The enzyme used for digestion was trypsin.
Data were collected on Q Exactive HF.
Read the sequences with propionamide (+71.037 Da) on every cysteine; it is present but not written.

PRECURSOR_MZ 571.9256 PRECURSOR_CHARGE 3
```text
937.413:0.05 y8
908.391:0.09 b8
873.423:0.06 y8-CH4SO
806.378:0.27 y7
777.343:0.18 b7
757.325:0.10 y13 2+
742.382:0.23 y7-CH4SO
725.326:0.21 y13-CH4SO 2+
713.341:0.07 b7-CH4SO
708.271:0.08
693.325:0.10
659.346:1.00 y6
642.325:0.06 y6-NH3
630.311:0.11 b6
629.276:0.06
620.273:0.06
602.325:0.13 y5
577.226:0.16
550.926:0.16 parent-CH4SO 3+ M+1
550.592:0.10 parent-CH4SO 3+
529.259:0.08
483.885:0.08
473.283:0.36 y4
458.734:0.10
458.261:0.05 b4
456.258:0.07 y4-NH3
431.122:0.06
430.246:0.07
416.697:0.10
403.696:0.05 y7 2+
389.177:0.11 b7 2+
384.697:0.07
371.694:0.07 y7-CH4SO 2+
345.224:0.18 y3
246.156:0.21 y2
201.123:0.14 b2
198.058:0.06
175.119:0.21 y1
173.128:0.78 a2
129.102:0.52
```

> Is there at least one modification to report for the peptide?
Yes. Reportable: oxidation on M7 and oxidation on M9.

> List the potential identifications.
* SLKEGDM(+15.99)MM(+15.99)GEQVAR [99%]

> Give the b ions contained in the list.
b2, b4, b6, b7 and b8.

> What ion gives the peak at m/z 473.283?
Identity of m/z 473.283: y4 - the last 4 residues (QVAR), charge 1+.

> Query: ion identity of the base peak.
Ion: y6. m/z: 659.346. Corresponds to the last 6 residues (GEQVAR), charge 1+.